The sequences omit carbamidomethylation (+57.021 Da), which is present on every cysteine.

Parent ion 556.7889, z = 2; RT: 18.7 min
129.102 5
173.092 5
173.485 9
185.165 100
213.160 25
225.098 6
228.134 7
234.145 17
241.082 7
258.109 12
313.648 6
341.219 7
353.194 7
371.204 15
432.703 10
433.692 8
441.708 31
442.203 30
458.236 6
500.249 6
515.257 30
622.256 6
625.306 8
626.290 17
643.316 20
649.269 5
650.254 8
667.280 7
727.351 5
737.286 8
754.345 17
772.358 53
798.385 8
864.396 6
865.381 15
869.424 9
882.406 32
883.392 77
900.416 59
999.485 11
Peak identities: y2 234.15; y3 371.20; y4 458.24; y5 515.26; y6 643.32; y7 772.36; y8 900.42; y9 999.49; y9++ 500.25; b2 213.16; b3 341.22; y1-H2O 129.10; y3-H2O 353.19; y6-H2O 625.31; y6-NH3 626.29; y6-NH3++ 313.65; y7-H2O 754.35; y8-H2O 882.41; y8-NH3 883.39; y8-H2O++ 441.71; y8-NH3++ 442.20; a2 185.17; int(SH) 225.10; int(VQ) 228.13; int(QE) 258.11
Rank 1: LVQEQGSHSK
P(correct): 99%
Molecular formula: C46H77N15O17
Observed mass: 1111.563 Da
Order not fixed by the main ion series: S9-K10

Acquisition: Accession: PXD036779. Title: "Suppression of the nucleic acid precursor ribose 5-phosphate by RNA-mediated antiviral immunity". The sample under study is from Homo sapiens. Experimental condition: strain: HEK293 (PKR suppressed); material: cells; time: 48 h after transfection; extract: GFP-Trap pull-down, tryptic digest. The enzyme used for digestion was trypsin. Acquisition instrument: Orbitrap Fusion.